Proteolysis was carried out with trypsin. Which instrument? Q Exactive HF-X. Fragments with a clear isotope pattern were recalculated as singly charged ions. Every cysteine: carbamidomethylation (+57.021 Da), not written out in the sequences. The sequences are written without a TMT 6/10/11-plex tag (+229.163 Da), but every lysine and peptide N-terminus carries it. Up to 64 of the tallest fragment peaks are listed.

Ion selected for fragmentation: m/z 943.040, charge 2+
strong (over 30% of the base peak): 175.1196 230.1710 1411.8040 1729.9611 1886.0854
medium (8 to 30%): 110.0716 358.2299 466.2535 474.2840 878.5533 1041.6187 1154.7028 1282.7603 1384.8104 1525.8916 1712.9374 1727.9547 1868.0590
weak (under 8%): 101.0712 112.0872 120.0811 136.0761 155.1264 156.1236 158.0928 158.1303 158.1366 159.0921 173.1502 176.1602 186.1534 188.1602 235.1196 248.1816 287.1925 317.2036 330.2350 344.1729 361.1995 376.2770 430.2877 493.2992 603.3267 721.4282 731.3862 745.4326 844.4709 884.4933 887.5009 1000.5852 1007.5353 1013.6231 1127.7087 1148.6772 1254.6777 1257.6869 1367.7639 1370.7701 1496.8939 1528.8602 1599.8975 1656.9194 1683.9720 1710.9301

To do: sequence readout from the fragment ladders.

Precursor m/z = 943.040, charge = 2+, neutral mass = 1884.065 Da.

y ladder (C-terminus first), start = water + proton (19.018):
y1 175.1196: +156.1018 = R
y2 361.1995: +186.0799 = W
y3 474.2840: +113.0845 = L/I
y4 603.3267: +129.0427 = E
y5 731.3862: +128.0595 = Q
y6 844.4709: +113.0847 = L/I
y7 1007.5353: +163.0644 = Y
Interval from the last y ion to the full peptide (MH+): 877.54 = a gap, not read here

b ions in order from the N-terminus, measured from a proton (1.007):
b1 287.1925: +286.1852 = G with the terminal +229.16
b2 358.2299: +71.0374 = A
b4 878.5533: +520.3234 = a gap consistent with K(+229.16) + Y
b5 1041.6187: +163.0654 = Y
b6 1154.7028: +113.0841 = L/I
b7 1282.7603: +128.0575 = Q
b8 1411.8040: +129.0437 = E
Spacing between the final b ion and MH+ minus water: 455.26 = a gap, not read here

Reading, N- to C-terminus: GA[520.3234]YLQELWR (unresolved stretches are given as masses). L = Leu or Ile.

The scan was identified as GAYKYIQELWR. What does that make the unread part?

Gap 520.3234 -> YK(+229.16) (520.321)
The peptide's calculated mass is 1884.066 Da.

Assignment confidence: confident, 99%
Fragment annotation: 230.1710 (whole tag), 175.1196 (y1), 1411.8040 (b8), 1282.7603 (b7), 474.2840 (y3), 1041.6187 (b5), 1154.7028 (b6), 878.5533 (b4), 358.2299 (b2), 159.0921 (imm. W), 287.1925 (b1), 330.2350 (a2), 361.1995 (y2), 1013.6231 (a5), 344.1729 (y2-NH3), 1007.5353 (y7), 158.0928 (y1-NH3), 136.0761 (imm. Y), 112.0872 (imm. R-NH3), 731.3862 (y5), 493.2992 (a3), 844.4709 (y6), 101.0712 (imm. Q), 603.3267 (y4)